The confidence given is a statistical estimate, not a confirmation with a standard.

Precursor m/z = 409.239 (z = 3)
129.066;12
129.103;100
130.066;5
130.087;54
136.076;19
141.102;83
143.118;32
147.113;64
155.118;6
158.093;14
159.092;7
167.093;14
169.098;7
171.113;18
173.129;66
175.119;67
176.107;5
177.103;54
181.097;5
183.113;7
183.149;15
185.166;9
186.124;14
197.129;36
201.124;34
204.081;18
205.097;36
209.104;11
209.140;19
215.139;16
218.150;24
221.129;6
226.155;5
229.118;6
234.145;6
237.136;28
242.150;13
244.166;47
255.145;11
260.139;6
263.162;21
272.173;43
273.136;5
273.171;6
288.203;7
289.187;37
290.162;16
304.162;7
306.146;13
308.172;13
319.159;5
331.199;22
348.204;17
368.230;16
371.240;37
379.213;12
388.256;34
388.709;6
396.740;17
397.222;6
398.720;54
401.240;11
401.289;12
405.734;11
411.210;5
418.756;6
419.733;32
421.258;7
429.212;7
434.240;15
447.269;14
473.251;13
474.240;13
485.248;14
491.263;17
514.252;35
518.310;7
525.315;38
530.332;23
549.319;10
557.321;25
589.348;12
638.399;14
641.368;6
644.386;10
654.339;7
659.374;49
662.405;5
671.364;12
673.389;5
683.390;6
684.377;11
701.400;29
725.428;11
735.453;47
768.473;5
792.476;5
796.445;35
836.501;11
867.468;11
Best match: [Carbamidomethyl]-KGFTPLHVAAK
Reliability: 0.35
Not ruled out: K[Carbamidomethyl]GFTPLHVAAK [0.25]
The doubt is over which residue is modified.
Measured neutral mass: 1224.695 Da
Assigned peaks (first sequence): 147.113 (y1), 218.150 (y2), 289.187 (y3), 388.256 (y4), 525.315 (y5), 263.162 (y5(2+)), 638.399 (y6), 735.453 (y7), 368.230 (y7(2+)), 836.501 (y8), 418.756 (y8(2+)), 186.124 (b1), 491.263 (b4), 701.400 (b6), 419.733 (b7(2+)), 129.103 (y1-18), 130.087 (y1-17), 201.124 (y2-17), 473.251 (b4-18), 474.240 (b4-17), 683.390 (b6-18), 684.377 (b6-17), 242.150 (int VAA), 306.146 (int GFT), 308.172 (int HVA), 348.204 (int PLH), 379.213 (int HVAA), 421.258 (int LHVA), 447.269 (int PLHV), 518.310 (int PLHVA), 589.348 (int PLHVAA)

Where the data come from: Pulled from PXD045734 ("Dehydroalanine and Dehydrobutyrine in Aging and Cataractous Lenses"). Sampled organism(s): Homo sapiens. Conditions of this sample: material: lens fiber cells; extract: urea-insoluble fraction. Cleaved with trypsin. Spectra from Q Exactive, fragmentation method HCD.